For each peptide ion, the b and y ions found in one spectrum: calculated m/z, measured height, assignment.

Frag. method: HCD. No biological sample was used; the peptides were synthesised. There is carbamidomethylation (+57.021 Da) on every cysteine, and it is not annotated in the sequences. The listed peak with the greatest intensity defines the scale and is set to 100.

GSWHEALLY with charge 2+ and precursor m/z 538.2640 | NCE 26
145.061 1 b(2)
182.081 91 y(1)
295.165 27 y(2)
334.643 1 b(6)++
391.185 6 b(7)++
408.249 1 y(3)
447.727 6 b(8)++
468.199 3 b(4)
597.242 5 b(5)
668.279 19 b(6)
781.363 100 b(7)
894.447 72 b(8)
931.467 1 y(7)

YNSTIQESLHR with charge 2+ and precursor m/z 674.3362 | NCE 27
175.119 22 y(1)
278.114 51 b(2)
312.178 22 y(2)
365.146 15 b(3)
385.201 2 y(6)++
425.262 9 y(3)
441.743 5 y(7)++
466.193 9 b(4)
492.267 8 y(8)++
512.294 29 y(4)
535.783 52 y(9)++
579.277 6 b(5)
592.805 37 y(10)++
641.337 39 y(5)
707.336 3 b(6)
769.395 100 y(6)
836.378 2 b(7)
882.479 49 y(7)
923.411 2 b(8)
983.527 33 y(8)
1036.495 1 b(9)
1070.559 63 y(9)
1173.553 7 b(10)
1184.602 6 y(10)

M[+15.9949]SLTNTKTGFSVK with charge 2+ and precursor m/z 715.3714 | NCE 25
147.113 42 y(1)
235.075 49 b(2)
246.181 10 y(2)
333.213 29 y(3)
348.159 70 b(3)
449.206 19 b(4)
480.282 9 y(4)
537.303 19 y(5)
541.796 14 y(10)++
563.249 6 b(5)
592.784 7 b(11)++
598.338 45 y(11)++
638.351 29 y(6)
641.854 12 y(12)++
664.297 12 b(6)
766.446 35 y(7)
867.493 27 y(8)
893.440 8 b(8)
981.536 57 y(9)
1082.584 100 y(10)
1097.530 11 b(10)
1184.562 7 b(11)
1195.668 18 y(11)
1282.700 10 y(12)
1283.630 18 b(12)

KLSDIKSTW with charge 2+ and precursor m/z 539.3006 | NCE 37
205.097 100 y(1)
242.186 74 b(2)
306.145 55 y(2)
329.218 22 b(3)
386.732 3 b(7)++
393.177 8 y(3)
437.256 5 b(8)++
444.245 63 b(4)
521.272 81 y(4)
557.329 52 b(5)
634.356 31 y(5)
685.424 22 b(6)
749.383 11 y(6)
772.456 9 b(7)
836.415 50 y(7)
873.504 11 b(8)
949.499 21 y(8)

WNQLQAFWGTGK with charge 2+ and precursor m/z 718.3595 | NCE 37
147.113 18 y(1)
204.134 48 y(2)
301.130 58 b(2)
305.182 41 y(3)
348.179 2 y(6)++
362.203 100 y(4)
429.188 25 b(3)
542.272 6 b(4)
548.283 98 y(5)
625.320 2 y(11)++
695.351 46 y(6)
766.388 45 y(7)
888.436 2 b(7)
894.447 26 y(8)
1007.531 20 y(9)
1135.589 6 y(10)
1249.632 4 y(11)

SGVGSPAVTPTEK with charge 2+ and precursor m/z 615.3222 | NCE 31
145.061 4 b(2)
147.113 14 y(1)
244.129 5 b(3)
276.155 3 y(2)
301.151 3 b(4)
377.203 4 y(3)
388.183 13 b(5)
421.735 38 y(8)++
474.256 64 y(4)
556.273 3 b(7)
575.304 50 y(5)
655.341 5 b(8)
674.372 20 y(6)
745.409 18 y(7)
756.389 3 b(9)
842.462 100 y(8)

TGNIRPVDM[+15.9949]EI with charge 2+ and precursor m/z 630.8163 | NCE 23
261.145 21 y(2)
273.119 20 b(3)
386.203 26 b(4)
500.748 30 b(9)++
523.207 32 y(4)
542.305 54 b(5)
565.269 100 b(10)++
738.426 36 b(7)
853.453 26 b(8)
1000.488 39 b(9)

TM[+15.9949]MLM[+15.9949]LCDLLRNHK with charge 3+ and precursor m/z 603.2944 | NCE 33
147.113 65 y(1)
249.090 93 b(2)
284.172 10 y(2)
380.131 28 b(3)
390.746 9 y(6)++
398.215 12 y(3)
528.274 17 y(8)++
554.316 17 y(4)
584.816 29 y(9)++
658.334 55 y(10)++
667.400 13 y(5)
714.876 54 y(11)++
780.396 100 y(12)++
853.914 7 y(13)++
895.511 14 y(7)
1055.542 25 y(8)
1168.625 21 y(9)

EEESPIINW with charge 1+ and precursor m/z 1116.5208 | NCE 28
205.097 2 y(1)
259.092 8 b(2)
319.140 16 y(2)
388.135 12 b(3)
432.224 17 y(3)
475.167 23 b(4)
545.308 1 y(4)
572.220 32 b(5)
642.361 100 y(5)
685.304 70 b(6)
729.393 13 y(6)
798.388 59 b(7)
858.436 1 y(7)
912.431 16 b(8)